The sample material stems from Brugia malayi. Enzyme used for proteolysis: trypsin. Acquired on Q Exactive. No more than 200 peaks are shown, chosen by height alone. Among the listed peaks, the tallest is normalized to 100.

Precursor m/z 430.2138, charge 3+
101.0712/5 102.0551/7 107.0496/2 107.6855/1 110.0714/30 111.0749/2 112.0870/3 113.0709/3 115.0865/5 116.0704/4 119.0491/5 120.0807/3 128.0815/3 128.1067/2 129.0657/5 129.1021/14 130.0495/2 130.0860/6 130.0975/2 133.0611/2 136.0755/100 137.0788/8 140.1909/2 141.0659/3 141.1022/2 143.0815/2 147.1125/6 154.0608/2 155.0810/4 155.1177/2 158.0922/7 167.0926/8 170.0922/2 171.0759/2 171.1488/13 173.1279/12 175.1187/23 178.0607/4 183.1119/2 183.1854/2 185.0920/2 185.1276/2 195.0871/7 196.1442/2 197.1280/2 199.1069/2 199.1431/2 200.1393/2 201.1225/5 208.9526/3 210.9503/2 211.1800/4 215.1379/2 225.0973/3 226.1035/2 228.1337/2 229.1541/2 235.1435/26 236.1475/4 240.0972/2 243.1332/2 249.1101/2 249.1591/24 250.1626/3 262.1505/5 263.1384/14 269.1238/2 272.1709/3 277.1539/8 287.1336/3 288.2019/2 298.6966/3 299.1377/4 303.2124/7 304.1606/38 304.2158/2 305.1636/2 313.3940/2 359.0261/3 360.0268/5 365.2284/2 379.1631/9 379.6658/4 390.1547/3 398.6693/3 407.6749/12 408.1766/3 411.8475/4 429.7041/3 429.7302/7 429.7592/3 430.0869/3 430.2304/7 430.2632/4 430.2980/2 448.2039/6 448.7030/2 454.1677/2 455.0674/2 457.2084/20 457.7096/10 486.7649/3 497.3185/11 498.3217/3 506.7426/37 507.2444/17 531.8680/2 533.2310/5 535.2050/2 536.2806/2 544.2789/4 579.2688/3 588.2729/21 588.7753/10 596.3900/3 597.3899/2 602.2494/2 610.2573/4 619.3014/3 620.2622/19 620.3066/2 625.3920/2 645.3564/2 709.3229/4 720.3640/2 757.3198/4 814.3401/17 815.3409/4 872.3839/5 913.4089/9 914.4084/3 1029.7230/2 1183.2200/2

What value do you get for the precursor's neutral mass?
M = (m/z − 1.00728) × 3 = 1287.620 Da.

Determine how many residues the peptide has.
The peptide is 11 residues long.

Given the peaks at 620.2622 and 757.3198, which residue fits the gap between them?
The gap equals 137.0576 and corresponds to histidine (H), which has a residue mass of 137.0589.

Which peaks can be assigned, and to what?
- y1, 175.1187
- y2, 304.1606
- y4, 533.2310
- y5, 620.2622
- y6, 757.3198
- y6++, 379.1631
- y7, 814.3401
- y7++, 407.6749
- y8, 913.4089
- y8++, 457.2084
- y9++, 506.7426
- y10++, 588.2729
- b2, 277.1539
- y1-NH3, 158.0922
- y2-NH3, 287.1336
- y5-H2O, 602.2494
- y7-H2O++, 398.6693
- y8-H2O++, 448.2039
- y10-H2O++, 579.2688
- a2, 249.1591
- int(GH-CO), 167.0926
- int(VV-CO), 171.1488
- int(GH), 195.0871
- int(VV), 199.1431
- int(HS), 225.0973
- int(YV-CO), 235.1435
- int(YV), 263.1384
- int(HSND), 454.1677
- imm E, 102.0551
- imm H, 110.0714
- imm R-NH3, 112.0870
- imm Y, 136.0755
- imm H iso1, 111.0749
- imm Y iso1, 137.0788
- int(YV-CO) iso1, 236.1475
- a2 iso1, 250.1626
- y2 iso1, 305.1636
- y6++ iso1, 379.6658
- y7++ iso1, 408.1766
- y8-H2O++ iso1, 448.7030
- y8++ iso1, 457.7096
- y9++ iso1, 507.2444
- y10++ iso1, 588.7753
- y7 iso1, 815.3409
- y8 iso1, 914.4084

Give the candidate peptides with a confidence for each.
- IYVVGHSNDER - 99%

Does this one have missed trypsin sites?
The peptide contains none.

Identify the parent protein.
Cuticlin 1, putative (Bma-cutl-14, A0A4E9FQA4), residues 65 to 75.